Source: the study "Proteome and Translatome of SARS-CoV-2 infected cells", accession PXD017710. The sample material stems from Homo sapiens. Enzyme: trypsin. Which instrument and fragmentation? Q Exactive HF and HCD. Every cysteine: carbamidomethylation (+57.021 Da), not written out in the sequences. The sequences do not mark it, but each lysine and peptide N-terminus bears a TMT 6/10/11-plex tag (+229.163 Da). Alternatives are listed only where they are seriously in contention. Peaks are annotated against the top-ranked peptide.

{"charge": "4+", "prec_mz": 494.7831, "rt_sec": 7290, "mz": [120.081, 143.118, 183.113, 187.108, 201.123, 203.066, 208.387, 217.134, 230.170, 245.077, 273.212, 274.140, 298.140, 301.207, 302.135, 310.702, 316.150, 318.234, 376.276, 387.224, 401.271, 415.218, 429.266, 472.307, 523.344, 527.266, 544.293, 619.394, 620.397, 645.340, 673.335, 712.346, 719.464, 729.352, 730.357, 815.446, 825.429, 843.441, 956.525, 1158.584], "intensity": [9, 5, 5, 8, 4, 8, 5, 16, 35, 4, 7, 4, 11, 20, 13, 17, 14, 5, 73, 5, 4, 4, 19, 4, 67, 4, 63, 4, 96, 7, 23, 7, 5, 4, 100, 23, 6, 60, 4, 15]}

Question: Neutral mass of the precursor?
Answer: 1975.103 Da. Working: subtract the proton mass 1.00728 from the m/z, then multiply by 4.

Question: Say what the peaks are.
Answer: {"376.28": "y1 +K", "523.34": "y2 +F", "620.40": "y3 +P", "310.70": "y3^2", "719.46": "y4 +V", "301.21": "b1 +A", "429.27": "b2 +Q", "544.29": "b3 +D", "673.34": "b4 +E", "730.36": "b5 +G", "843.44": "b6 +L", "956.53": "b7 +L", "1158.58": "b9 +SD", "527.27": "b3-17", "712.35": "b5-18", "825.43": "b6-18", "273.21": "a1", "401.27": "a2", "645.34": "a4", "815.45": "a6", "183.11": "internal LS-18", "201.12": "internal LS", "203.07": "internal SD", "245.08": "internal DE", "298.14": "internal LSD-18", "302.14": "internal SDV", "316.15": "internal LSD", "415.22": "internal LSDV", "120.08": "imm F", "230.17": "tag ion"}

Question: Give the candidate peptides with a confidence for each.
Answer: AQDEGLLSDVVPFK, 99%

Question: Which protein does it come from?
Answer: Trifunctional enzyme subunit beta, mitochondrial (HADHB, P55084), residues 255 to 268.

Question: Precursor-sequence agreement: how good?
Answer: The calculated m/z equals 494.7831; accordingly, the error equals +0.1 ppm.